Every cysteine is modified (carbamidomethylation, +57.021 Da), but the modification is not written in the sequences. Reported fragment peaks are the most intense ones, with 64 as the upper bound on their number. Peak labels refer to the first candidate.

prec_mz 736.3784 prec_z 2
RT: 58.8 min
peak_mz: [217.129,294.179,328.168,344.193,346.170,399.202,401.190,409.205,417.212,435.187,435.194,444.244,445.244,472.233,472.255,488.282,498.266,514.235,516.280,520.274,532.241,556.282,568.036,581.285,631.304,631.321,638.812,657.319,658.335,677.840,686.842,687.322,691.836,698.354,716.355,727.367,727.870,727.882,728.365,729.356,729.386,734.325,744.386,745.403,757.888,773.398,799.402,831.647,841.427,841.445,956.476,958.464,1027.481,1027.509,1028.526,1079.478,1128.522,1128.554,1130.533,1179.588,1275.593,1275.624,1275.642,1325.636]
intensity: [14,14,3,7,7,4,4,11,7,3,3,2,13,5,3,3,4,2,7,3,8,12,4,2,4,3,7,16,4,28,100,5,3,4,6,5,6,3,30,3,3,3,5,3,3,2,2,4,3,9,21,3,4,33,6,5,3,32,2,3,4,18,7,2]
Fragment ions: 294.18 y2, 409.21 y3, 556.28 y4, 657.32 y5, 728.37 y6, 841.45 y7, 956.48 y8, 1027.51 y9, 1128.55 y10, 1275.62 y11, 686.84 y12^2, 344.19 b3, 445.24 b4, 516.28 b5, 631.30 b6, 744.39 b7, 1325.64 b12, 677.84 y12-18^2, 498.27 b5-18, 488.28 a5, 727.37 precursor-18^2, 727.87 precursor-17^2, 417.21 internal PFTA, 435.19 internal FTAD, 532.24 internal PFTAD
What it could be:
#1 VPFTADLATFDFK [confident]
PTMs: none
Calculated monoisotopic mass: 1470.7395 Da
Error: +1.9 ppm
Share of listed intensity explained: 72%
Bonds covered: 12 of 12
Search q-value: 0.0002
Protein: ATP citrate synthase (NEF87_000073, A0ABY6HKG4)
Location: 153-165
Organism: Candidatus Lokiarchaeum
Observed mass: 1470.742 Da
Order not shown by the fragments: none

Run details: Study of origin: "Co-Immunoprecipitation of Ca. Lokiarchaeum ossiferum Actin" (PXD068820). The specimen is from Candidatus Lokiarchaeum ossiferum. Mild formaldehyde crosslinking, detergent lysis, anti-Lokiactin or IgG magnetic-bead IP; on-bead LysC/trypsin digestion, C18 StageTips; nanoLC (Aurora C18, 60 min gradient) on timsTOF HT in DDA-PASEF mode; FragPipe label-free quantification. Sample details: material: formaldehyde-crosslinked cell lysate; treatment: anti-Lokiactin antibody pull-down; extract: immunoprecipitation, on-bead digest. Proteins were subjected to digestion with trypsin. The measurements were made on timsTOF HT.